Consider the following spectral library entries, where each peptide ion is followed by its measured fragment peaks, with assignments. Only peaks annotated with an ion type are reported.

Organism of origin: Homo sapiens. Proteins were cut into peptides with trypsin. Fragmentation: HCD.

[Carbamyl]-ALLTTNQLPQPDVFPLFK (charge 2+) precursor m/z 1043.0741
120.081 74 imm F
147.113 54 y1
226.119 73 int. PQ
228.134 352 b2
243.108 51 int. NQ
294.180 103 y2
341.218 308 b3
424.254 106 b4-H2O
442.266 168 b4
445.203 135 int. TTNQ
457.240 53 int. TNQL
504.318 465 y4
525.303 206 b5-H2O
537.267 58 int. PQPDV
651.385 200 y5
684.336 143 int. PQPDVF
750.453 58 y6
768.391 84 b7-NH3
785.414 248 b7
881.471 69 b8-NH3
898.500 153 b8
962.534 373 y8
1187.644 999 y10
1300.721 185 y11
1744.909 50 y15
Est. probability: 0.99

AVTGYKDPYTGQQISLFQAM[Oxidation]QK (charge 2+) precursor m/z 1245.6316
129.102 544 y1-H2O
136.075 175 imm Y
143.118 141 a2
171.113 166 b2
257.160 120 y2-H2O
258.144 193 y2-NH3
275.171 140 y2
292.165 202 int. YK
311.171 285 b4-H2O
322.139 184 int. TGY
329.181 245 b4
358.208 196 y3-CH4SO
422.206 323 y3
429.245 273 y4-CH4SO
464.213 211 int. GYKD
464.249 331 a5
492.244 224 b5
493.243 406 y4
547.250 182 int. PYTGQ
557.303 145 y5-CH4SO
621.302 190 y5
675.308 128 int. PYTGQQ
704.372 240 y6-CH4SO
717.354 203 b7-H2O
735.366 999 b7
768.369 288 y6
817.455 103 y7-CH4SO
904.488 294 y8-CH4SO
968.487 332 y8
995.482 106 b9
1330.710 124 y12-CH4SO
1691.872 296 y15-CH4SO
1755.870 181 y15
Est. probability: 0.99